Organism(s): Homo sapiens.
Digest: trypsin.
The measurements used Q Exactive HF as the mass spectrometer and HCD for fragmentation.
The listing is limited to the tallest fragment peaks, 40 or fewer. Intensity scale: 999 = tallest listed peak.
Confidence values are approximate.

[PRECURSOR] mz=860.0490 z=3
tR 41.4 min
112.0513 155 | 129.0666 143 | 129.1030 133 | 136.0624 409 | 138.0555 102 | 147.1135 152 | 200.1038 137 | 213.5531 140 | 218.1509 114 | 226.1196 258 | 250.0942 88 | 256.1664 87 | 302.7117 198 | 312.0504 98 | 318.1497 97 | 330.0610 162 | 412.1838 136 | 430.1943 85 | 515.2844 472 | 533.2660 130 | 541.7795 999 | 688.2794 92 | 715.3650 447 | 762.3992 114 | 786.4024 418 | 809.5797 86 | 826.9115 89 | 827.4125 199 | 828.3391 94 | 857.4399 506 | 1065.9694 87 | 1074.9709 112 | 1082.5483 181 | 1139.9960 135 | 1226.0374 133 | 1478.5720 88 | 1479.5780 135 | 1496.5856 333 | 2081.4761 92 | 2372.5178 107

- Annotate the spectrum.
  147.11	y1
218.15	y2
515.28	y5
715.37	y7
786.40	y8
857.44	y9
1082.55	y11
541.78	y11²⁺
826.91	y16²⁺
1074.97	y20²⁺
129.07	b2
200.10	b3
430.19	b5
688.28	b7
1496.59	b14
129.10	y1-H2O
533.27	y11-NH3²⁺
1065.97	y20-H2O²⁺
412.18	b5-H2O
828.34	b9-H3PO4
1478.57	b14-H2O
226.12	int. PQ
1479.58	b14-H2O M+1

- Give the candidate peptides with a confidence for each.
  GAATEEEGT[+79.9663]PKESEPQAAAEPAEAK
Confidence: almost certain

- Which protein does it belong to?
  Brain acid soluble protein 1 (BASP1, P80723), residues 28 to 52.

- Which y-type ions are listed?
  y1, y2, y5, y7, y8, y9, y11, y16 and y20.